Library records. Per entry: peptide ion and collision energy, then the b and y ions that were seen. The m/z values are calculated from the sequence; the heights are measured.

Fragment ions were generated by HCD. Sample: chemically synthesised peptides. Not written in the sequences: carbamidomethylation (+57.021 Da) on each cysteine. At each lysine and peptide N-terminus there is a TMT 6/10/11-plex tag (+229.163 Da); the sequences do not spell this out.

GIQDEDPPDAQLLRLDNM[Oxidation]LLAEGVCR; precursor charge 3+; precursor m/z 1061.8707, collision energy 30
* 175.119,3 = y1
* 400.276,5 = b2
* 491.239,8 = y4
* 643.361,10 = b4
* 772.404,3 = b5
* 887.431,100 = b6
* 994.524,15 = y17^2
* 1003.523,13 = b16^2
* 1149.091,67 = y20^2
* 1178.566,5 = y10
* 1196.563,10 = b9
* 1271.125,3 = y22^2

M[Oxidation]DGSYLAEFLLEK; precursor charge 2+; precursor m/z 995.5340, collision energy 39
* 376.276,100 = y1
* 377.206,9 = b1
* 492.233,16 = b2
* 505.318,56 = y2
* 549.254,2 = b3
* 618.402,48 = y3
* 636.286,5 = b4
* 731.486,27 = y4
* 799.349,11 = b5
* 878.555,29 = y5
* 912.433,9 = b6
* 983.471,5 = b7
* 1007.597,14 = y6
* 1078.635,24 = y7
* 1112.513,7 = b8
* 1191.719,11 = y8
* 1259.582,4 = b9
* 1354.782,6 = y9
* 1372.666,2 = b10
* 1441.814,1 = y10
* 1498.835,9 = y11
* 1613.862,2 = y12

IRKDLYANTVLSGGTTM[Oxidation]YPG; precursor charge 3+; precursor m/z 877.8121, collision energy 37
* 173.092,100 = y2
* 336.155,12 = y3
* 343.254,2 = b1
* 486.324,18 = b4^2
* 499.355,3 = b2
* 542.866,2 = b5^2
* 624.397,5 = b6^2
* 659.916,4 = b7^2
* 716.937,14 = b8^2
* 767.461,38 = b9^2
* 816.995,48 = b10^2
* 873.538,35 = b11^2
* 917.054,12 = b12^2
* 945.564,13 = b13^2
* 971.640,6 = b4
* 974.075,18 = b14^2
* 1024.599,9 = b15^2
* 1075.123,6 = b16^2

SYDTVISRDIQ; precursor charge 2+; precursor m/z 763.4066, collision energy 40
* 147.076,67 = y1
* 317.202,54 = b1
* 480.266,11 = b2
* 531.289,11 = y4
* 576.317,9 = b8^2
* 595.292,100 = b3
* 618.321,21 = y5
* 633.830,60 = b9^2
* 690.372,13 = b10^2
* 696.340,84 = b4
* 731.405,15 = y6
* 795.409,79 = b5
* 830.473,12 = y7
* 908.493,26 = b6
* 931.521,63 = y8

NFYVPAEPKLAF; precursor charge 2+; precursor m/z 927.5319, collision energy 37
* 344.213,31 = b1
* 491.282,49 = b2
* 654.345,100 = b3
* 707.465,4 = y4
* 752.932,20 = b9^2
* 753.413,77 = b4
* 804.518,71 = y5
* 809.474,10 = b10^2
* 844.992,7 = b11^2
* 850.466,2 = b5
* 921.503,7 = b6
* 933.561,8 = y6
* 1004.598,4 = y7
* 1050.546,14 = b7
* 1101.651,61 = y8
* 1200.719,8 = y9
* 1363.782,5 = y10
* 1510.851,2 = y11

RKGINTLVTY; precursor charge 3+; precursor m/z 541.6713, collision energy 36
* 182.081,31 = y1
* 283.129,30 = y2
* 386.271,2 = b1
* 514.342,9 = b5^2
* 564.866,62 = b6^2
* 621.408,100 = b7^2
* 670.943,44 = b8^2
* 721.466,7 = b9^2
* 1241.809,3 = b7